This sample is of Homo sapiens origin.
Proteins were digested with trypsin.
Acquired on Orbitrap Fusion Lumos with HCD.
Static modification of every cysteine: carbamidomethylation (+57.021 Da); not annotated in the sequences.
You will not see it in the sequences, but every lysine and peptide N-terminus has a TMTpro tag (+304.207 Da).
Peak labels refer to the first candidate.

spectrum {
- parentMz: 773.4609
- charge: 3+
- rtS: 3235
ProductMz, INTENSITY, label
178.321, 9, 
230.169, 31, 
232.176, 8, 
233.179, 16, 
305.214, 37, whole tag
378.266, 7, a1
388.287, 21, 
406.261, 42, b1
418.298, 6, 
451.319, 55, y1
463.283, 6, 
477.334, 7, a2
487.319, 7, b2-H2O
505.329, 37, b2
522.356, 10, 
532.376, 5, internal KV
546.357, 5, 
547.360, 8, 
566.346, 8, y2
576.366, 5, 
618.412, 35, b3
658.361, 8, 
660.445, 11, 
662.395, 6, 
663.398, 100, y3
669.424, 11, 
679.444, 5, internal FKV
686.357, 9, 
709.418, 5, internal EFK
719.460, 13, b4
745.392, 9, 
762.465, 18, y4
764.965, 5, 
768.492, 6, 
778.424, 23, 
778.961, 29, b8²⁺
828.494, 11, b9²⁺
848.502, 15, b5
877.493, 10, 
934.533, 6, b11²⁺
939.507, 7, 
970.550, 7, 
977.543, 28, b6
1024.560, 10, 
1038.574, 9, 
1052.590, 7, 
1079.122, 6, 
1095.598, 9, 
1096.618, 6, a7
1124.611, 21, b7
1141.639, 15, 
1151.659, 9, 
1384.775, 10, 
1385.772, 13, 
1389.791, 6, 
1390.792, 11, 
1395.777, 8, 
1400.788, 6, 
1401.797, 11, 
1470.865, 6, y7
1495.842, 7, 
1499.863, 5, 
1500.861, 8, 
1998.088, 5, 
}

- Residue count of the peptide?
  A total of 12 residues.

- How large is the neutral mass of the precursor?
  It is 2317.361 Da, since (m/z − 1.00728) × 3 gives that value.

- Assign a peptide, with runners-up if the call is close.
  TVITEEFKVPDK (99%)
Probably mixed in: TGISDVFAK/2 at m/z 773.46, with b2 463.283, y2 522.356, b3 576.366, y3 669.424, y4 768.492, b5 778.424, b6 877.493, y6 970.550, b7 1024.560, b8 1095.598